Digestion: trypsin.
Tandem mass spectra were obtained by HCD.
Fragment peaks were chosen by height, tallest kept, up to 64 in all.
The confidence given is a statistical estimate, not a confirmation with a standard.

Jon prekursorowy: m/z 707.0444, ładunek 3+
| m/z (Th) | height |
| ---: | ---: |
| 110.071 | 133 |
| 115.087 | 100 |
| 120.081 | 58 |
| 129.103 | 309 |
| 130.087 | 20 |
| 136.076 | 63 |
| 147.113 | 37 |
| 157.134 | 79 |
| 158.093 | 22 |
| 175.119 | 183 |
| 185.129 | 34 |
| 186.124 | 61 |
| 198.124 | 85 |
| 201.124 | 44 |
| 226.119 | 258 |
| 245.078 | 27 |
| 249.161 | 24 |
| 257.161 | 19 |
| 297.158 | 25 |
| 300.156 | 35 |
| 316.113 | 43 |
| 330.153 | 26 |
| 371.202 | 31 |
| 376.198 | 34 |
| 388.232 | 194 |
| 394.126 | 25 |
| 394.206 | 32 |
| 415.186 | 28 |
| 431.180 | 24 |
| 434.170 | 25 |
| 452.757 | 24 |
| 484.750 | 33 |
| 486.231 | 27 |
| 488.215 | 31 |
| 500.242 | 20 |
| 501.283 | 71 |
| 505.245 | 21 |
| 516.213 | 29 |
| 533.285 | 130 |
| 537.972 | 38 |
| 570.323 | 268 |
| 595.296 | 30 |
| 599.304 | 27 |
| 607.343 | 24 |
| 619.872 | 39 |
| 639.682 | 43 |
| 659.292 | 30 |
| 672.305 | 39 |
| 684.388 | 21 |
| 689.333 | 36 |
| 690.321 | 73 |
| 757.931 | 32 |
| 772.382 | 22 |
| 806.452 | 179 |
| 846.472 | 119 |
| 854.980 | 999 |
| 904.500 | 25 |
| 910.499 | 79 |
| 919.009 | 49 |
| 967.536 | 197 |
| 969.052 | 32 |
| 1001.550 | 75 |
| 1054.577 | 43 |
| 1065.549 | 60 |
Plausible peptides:
- ALDEAVIVKDPPVIHEAM(+15.99)R, 0.99
Formula: C93H155N25O29S; Intensity explained: 45%; Backbone bonds with an ion: 9 of 18
Assignments: {"110.071": "immonium H", "157.134": "a2+", "158.093": "y1-NH3+", "175.119": "y1+", "185.129": "b2+", "300.156": "b3+", "316.113": "DEA internal", "330.153": "y5++", "415.186": "DEAV internal", "452.757": "y8-CH4SO++", "484.750": "y8++", "500.242": "b5+", "501.283": "y9-CH4SO++", "533.285": "y9++", "595.296": "y5-CH4SO+", "599.304": "b6+", "659.292": "y5+", "772.382": "y6+", "854.980": "b16-H2O++", "904.500": "y8-CH4SO+", "910.499": "y16++", "1001.550": "y9-CH4SO+", "1054.577": "b10+", "1065.549": "y9+"}